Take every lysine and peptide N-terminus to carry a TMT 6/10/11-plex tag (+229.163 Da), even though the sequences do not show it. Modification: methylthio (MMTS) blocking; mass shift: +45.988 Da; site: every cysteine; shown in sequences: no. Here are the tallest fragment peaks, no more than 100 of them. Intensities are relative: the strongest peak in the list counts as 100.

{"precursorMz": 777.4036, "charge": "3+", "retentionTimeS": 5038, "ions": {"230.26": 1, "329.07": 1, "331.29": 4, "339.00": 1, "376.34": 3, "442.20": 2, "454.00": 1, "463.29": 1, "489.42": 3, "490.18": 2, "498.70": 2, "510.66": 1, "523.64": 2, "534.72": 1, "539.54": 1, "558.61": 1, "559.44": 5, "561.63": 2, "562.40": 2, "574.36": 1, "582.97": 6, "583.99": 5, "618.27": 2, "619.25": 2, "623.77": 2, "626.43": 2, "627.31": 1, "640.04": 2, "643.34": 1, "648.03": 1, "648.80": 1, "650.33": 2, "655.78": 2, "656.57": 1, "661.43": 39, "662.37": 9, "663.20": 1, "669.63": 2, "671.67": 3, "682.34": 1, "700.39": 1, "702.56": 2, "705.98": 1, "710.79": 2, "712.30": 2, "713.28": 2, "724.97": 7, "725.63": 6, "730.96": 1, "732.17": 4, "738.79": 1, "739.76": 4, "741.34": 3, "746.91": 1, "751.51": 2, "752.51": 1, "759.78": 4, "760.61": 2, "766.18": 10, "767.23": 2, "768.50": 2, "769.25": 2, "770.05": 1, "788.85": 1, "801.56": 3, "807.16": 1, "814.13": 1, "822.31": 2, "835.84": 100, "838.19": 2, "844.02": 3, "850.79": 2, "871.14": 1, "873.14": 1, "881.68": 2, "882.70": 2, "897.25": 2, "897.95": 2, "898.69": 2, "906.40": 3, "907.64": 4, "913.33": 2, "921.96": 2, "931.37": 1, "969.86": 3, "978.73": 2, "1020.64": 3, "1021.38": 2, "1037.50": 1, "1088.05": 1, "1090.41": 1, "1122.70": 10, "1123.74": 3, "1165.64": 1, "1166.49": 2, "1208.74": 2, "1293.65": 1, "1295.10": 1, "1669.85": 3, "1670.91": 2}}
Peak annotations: b13(2+) 835.84, y4 661.43, y4 M+1 662.37, y4(2+) 331.29, b6 907.64, b7 1020.64, b13 1669.85, y1 376.34, b13 M+1 1670.91
ID: YPNVFGIGDCTNLPTSK (high, 99%)
PTMs: only the fixed ones; Molecular formula: C98[13C]8H166N22[15N]2O30S2; Calculated monoisotopic mass: 2329.1852 Da; Mass error: +1.6 ppm; Intensity explained: 45%; Bond coverage: 4 of 16; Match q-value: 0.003; Taxon: Homo sapiens; Neutral mass: 2329.189 Da; Residues the ladder does not order: Y1-G6, G8-L13, P14-S16

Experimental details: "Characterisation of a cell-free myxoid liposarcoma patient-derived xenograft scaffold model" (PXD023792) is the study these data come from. The sample originates from Homo sapiens. Experimental condition: material: decellularised tumour scaffold; clinical group: myxoid liposarcoma. Protein cleavage by trypsin. Spectra were recorded on Orbitrap Fusion using CID fragmentation. Fragments were measured at unit resolution, so match them within 0.5 m/z.